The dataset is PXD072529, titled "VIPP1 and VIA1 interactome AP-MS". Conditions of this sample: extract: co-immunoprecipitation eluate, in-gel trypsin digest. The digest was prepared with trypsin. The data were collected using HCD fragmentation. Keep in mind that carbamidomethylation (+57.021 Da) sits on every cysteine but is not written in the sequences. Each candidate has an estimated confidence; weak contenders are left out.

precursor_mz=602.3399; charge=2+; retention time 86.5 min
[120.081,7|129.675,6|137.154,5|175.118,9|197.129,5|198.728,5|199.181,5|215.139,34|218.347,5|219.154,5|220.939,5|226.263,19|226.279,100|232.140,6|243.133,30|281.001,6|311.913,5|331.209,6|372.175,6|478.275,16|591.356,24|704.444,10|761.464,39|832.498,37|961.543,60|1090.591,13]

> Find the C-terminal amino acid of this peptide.
Arginine [R].

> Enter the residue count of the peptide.
Its length is 11 residues.

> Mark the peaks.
{"y1 +R": 175.118, "y2 +G": 232.140, "y3 +V": 331.209, "y4 +F": 478.275, "y5 +L": 591.356, "y6 +L": 704.444, "y7 +G": 761.464, "y8 +A": 832.498, "y9 +E": 961.543, "y10 +E": 1090.591, "b2 +LE": 243.133, "b3 +E": 372.175, "a2": 215.139, "Imm-F": 120.081}

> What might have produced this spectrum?
LEEAGLLFVGR
Posterior probability: 0.99

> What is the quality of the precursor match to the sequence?
theoretical_mz=602.3402; error=-0.6 ppm.

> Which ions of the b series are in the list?
b2 and b3.

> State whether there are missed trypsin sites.
None present.

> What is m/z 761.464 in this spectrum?
m/z 761.464: y7, the last 7 residues (GLLFVGR), charge 1+.